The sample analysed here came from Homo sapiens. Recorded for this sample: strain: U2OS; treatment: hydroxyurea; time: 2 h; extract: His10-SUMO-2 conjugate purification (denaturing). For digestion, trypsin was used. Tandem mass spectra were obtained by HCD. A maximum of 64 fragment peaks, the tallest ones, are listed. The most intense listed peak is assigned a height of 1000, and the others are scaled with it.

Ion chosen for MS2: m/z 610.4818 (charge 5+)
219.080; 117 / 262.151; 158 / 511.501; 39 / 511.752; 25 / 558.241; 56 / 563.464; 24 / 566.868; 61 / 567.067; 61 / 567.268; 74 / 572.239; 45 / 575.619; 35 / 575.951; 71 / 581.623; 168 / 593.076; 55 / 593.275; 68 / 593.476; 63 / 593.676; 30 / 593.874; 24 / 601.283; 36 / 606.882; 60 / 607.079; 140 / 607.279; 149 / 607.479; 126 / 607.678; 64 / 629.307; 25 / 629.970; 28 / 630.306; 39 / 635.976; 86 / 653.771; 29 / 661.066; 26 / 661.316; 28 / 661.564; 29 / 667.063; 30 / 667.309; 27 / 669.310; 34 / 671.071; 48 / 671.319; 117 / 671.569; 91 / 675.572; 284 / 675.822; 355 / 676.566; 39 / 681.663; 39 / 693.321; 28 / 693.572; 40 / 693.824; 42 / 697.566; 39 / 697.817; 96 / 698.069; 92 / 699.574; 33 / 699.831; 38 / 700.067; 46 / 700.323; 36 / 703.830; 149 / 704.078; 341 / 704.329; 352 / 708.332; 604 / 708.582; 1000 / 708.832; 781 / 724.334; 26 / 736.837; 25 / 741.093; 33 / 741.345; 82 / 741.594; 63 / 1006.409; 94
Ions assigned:
y2 +SR 262.15
y15^3 581.62
y16^3 +Y 635.98
y17^3 +H 681.66
y24^5 566.87
y25^5 +M 593.08
b2 +SM 219.08
b9 1006.41
b10^2 +H 572.24
b11^2 +Y 653.77
precursor-H2O^5 606.88
precursor-NH3^5 607.08
y24^5 M+1 567.07
y24^5 M+2 567.27
y25^5 M+1 593.28
y25^5 M+2 593.48
y25^5 M+3 593.68
precursor-NH3^5 M+1 607.28
precursor-NH3^5 M+2 607.48
precursor-NH3^5 M+3 607.68
Proposed peptides:
1) SMMGEREGQHYPERHGGPERHGRDSR [60%]
2) none of these [40%]
Precursor neutral mass: 3047.373 Da